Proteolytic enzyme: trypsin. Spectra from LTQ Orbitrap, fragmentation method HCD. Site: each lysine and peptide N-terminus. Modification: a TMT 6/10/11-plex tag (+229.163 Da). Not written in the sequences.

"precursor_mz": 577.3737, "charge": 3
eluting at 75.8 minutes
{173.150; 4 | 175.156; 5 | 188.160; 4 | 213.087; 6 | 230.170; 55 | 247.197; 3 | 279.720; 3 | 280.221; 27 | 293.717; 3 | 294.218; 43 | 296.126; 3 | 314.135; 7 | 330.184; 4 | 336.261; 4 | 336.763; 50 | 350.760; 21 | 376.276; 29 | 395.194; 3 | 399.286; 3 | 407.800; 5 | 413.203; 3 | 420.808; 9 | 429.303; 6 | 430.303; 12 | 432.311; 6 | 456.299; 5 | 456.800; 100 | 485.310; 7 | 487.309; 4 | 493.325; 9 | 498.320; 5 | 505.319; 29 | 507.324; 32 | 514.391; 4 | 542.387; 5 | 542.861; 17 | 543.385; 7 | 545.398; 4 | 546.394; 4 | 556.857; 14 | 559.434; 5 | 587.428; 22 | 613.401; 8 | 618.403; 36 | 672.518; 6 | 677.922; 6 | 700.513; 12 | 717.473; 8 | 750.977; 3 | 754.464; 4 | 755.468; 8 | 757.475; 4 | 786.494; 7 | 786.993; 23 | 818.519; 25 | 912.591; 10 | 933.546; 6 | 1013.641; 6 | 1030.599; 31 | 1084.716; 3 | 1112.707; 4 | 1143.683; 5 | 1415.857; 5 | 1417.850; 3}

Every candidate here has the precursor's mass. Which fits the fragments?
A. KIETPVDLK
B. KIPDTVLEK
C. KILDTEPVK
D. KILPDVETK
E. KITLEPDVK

Answer: B
b and y ions matched: 8 for A, 21 for B, 8 for C, 8 for D and 8 for E.

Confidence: 99%
Matched peaks: 213.087 -> int. PD, 230.170 -> tag ion, 294.218 -> b1++, 296.126 -> int. PDT-H2O, 314.135 -> int. PDT, 350.760 -> b2++, 376.276 -> y1, 399.286 -> b3++, 413.203 -> int. PDTV, 456.800 -> b4++, 487.309 -> y2-H2O, 498.320 -> b5-H2O++, 505.319 -> y2, 507.324 -> b5++, 556.857 -> b6++, 559.434 -> a1, 587.428 -> b1, 613.401 -> b7++, 618.403 -> y3, 672.518 -> a2, 677.922 -> b8++, 700.513 -> b2, 717.473 -> y4, 818.519 -> y5, 912.591 -> b4, 933.546 -> y6, 1013.641 -> b5, 1030.599 -> y7, 1084.716 -> a6, 1112.707 -> b6, 1143.683 -> y8